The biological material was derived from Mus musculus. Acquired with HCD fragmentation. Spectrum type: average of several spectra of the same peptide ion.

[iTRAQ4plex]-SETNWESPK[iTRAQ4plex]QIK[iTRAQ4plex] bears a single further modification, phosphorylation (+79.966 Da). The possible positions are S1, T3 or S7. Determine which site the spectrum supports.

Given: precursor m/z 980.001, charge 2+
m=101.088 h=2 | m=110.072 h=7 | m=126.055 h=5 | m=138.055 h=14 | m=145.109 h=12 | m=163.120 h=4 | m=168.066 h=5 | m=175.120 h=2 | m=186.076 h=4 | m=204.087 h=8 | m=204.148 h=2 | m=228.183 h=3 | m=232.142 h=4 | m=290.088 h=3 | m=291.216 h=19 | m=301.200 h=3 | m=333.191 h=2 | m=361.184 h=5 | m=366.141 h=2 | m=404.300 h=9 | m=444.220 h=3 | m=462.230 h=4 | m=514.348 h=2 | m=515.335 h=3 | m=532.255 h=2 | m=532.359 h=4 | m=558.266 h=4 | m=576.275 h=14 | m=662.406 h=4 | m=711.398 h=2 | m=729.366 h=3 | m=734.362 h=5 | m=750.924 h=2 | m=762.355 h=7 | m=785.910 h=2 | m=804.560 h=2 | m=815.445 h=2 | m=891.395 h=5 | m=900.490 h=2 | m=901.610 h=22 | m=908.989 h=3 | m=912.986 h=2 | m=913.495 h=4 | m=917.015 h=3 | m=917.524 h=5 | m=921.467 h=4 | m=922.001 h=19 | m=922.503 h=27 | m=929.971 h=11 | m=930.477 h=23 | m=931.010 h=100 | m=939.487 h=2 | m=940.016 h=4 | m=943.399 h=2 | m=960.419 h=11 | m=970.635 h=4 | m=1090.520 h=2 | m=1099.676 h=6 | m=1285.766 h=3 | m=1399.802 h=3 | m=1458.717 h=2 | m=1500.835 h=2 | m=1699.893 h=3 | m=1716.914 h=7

Compatible with b4 at 576.275, b5 at 762.355 and b6 at 891.395: S7. Not compatible: T3. On the basis of b2 at 361.184, b4 at 576.275 and b5 at 762.355, the site that fits is S7, not S1. It is on S7, making the peptide [iTRAQ4plex]-SETNWES[Phospho]PK[iTRAQ4plex]QIK[iTRAQ4plex].

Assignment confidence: secure
Ion assignments:
m/z 291.216: y1
m/z 404.300: y2
m/z 532.359: y3
m/z 804.560: y4
m/z 901.610: y5
m/z 232.142: b1
m/z 361.184: b2
m/z 462.230: b3
m/z 576.275: b4
m/z 762.355: b5
m/z 891.395: b6
m/z 514.348: y3-H2O
m/z 515.335: y3-NH3
m/z 970.635: y6-H3PO4
m/z 1099.676: y7-H3PO4
m/z 1399.802: y9-H3PO4
m/z 1500.835: y10-H3PO4
m/z 750.924: y10-H3PO4²⁺
m/z 815.445: y11-H3PO4²⁺
m/z 444.220: b3-H2O
m/z 558.266: b4-H2O
m/z 960.419: b7-H3PO4
m/z 729.366: b10-H3PO4²⁺
m/z 785.910: b11-H3PO4²⁺
m/z 204.148: a1
m/z 333.191: a2
m/z 734.362: a5
m/z 931.010: precursor-H3PO4²⁺
m/z 145.109: intact tag